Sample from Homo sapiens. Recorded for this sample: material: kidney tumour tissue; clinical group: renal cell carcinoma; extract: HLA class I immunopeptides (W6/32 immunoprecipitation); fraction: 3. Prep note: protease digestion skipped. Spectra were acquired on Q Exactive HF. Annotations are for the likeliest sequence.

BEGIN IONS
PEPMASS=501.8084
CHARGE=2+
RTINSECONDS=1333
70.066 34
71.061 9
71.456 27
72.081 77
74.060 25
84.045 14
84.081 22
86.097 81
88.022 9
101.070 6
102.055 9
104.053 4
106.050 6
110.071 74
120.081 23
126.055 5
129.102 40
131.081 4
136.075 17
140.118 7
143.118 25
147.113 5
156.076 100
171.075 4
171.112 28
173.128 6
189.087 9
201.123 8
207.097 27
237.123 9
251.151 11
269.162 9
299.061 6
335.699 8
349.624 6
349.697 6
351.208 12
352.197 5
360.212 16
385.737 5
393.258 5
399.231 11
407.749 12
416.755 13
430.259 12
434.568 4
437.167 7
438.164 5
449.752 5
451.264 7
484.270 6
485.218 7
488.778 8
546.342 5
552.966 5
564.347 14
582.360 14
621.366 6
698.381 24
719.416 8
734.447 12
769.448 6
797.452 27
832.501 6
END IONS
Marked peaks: {"156.076": "y1", "269.162": "y2", "582.360": "y5", "719.416": "y6", "360.212": "y6^2", "832.501": "y7", "416.755": "y7^2", "171.112": "b2", "621.366": "b6", "734.447": "b7", "251.151": "y2-H2O", "564.347": "y5-H2O", "351.208": "y6-H2O^2", "407.749": "y7-H2O^2", "143.118": "a2", "173.128": "internal TV-CO", "201.123": "internal TV", "352.197": "internal LHT", "451.264": "internal VLHT", "72.081": "imm. V", "74.060": "imm. T", "86.097": "imm. L/I", "110.071": "imm. H"}
Candidates, best first:
  AVLHTVLLH: very high, 99%
Modified residues: none
Share of listed intensity explained: 55%
Bonds covered: 6 of 8
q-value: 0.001
Source protein: Autophagy-related protein 101 (ATG101, Q9BSB4)
Organism: Homo sapiens
Neutral mass: 1001.602 Da
Residues the ladder does not order: A1-V2, T5-V6